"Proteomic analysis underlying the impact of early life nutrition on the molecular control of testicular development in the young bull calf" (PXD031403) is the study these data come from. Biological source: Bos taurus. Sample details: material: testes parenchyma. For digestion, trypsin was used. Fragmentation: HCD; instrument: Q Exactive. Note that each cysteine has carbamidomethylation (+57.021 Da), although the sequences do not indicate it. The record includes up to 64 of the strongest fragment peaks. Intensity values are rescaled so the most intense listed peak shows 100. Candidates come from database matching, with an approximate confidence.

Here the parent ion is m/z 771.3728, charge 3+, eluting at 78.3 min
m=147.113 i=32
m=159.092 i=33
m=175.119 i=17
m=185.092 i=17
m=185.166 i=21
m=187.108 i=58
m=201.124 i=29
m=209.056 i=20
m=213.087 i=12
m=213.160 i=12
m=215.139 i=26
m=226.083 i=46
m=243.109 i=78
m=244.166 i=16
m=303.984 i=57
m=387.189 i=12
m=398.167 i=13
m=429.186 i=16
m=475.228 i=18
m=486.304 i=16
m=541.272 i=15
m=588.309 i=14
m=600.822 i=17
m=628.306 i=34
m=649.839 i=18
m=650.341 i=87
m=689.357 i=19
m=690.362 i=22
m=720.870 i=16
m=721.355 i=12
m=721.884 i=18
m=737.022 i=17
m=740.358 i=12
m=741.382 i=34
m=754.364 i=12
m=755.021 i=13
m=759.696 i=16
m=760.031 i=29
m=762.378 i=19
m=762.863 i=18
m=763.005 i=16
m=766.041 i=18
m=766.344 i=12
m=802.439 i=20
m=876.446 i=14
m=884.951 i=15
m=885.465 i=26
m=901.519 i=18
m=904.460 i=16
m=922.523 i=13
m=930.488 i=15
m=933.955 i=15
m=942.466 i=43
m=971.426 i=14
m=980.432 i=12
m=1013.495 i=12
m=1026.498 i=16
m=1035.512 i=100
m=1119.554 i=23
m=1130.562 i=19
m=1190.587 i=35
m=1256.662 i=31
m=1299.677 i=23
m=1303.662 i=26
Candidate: NQWDNTLHLANTYLSHQEK - very high, 99%
PTMs: none
Theoretical neutral mass: 2311.0982 Da
Error: -0.7 ppm
Bond coverage: 12 of 18
Fragment assignments:
m=147.113 i=32 = y1
m=159.092 i=33 = imm. W
m=175.119 i=17 = ?
m=185.092 i=17 = ?
m=185.166 i=21 = ?
m=187.108 i=58 = ?
m=201.124 i=29 = internal LS
m=209.056 i=20 = ?
m=213.087 i=12 = ?
m=213.160 i=12 = ?
m=215.139 i=26 = internal TL
m=226.083 i=46 = b2-NH3
m=243.109 i=78 = b2
m=244.166 i=16 = ?
m=303.984 i=57 = ?
m=387.189 i=12 = y3-NH3
m=398.167 i=13 = ?
m=429.186 i=16 = b3
m=475.228 i=18 = ?
m=486.304 i=16 = ?
m=541.272 i=15 = y4
m=588.309 i=14 = ?
m=600.822 i=17 = ?
m=628.306 i=34 = y5
m=649.839 i=18 = ?
m=650.341 i=87 = ?
m=689.357 i=19 = ?
m=690.362 i=22 = ?
m=720.870 i=16 = y12++
m=721.355 i=12 = ?
m=721.884 i=18 = ?
m=737.022 i=17 = ?
m=740.358 i=12 = ?
m=741.382 i=34 = y6
m=754.364 i=12 = ?
m=755.021 i=13 = ?
m=759.696 i=16 = ?
m=760.031 i=29 = ?
m=762.378 i=19 = ?
m=762.863 i=18 = ?
m=763.005 i=16 = ?
m=766.041 i=18 = ?
m=766.344 i=12 = ?
m=802.439 i=20 = ?
m=876.446 i=14 = y15-NH3++
m=884.951 i=15 = y15++
m=885.465 i=26 = ?
m=901.519 i=18 = ?
m=904.460 i=16 = y7
m=922.523 i=13 = ?
m=930.488 i=15 = ?
m=933.955 i=15 = y16-NH3++
m=942.466 i=43 = y16++
m=971.426 i=14 = ?
m=980.432 i=12 = ?
m=1013.495 i=12 = ?
m=1026.498 i=16 = y17-H2O++
m=1035.512 i=100 = y17++
m=1119.554 i=23 = y9
m=1130.562 i=19 = ?
m=1190.587 i=35 = y10
m=1256.662 i=31 = ?
m=1299.677 i=23 = ?
m=1303.662 i=26 = y11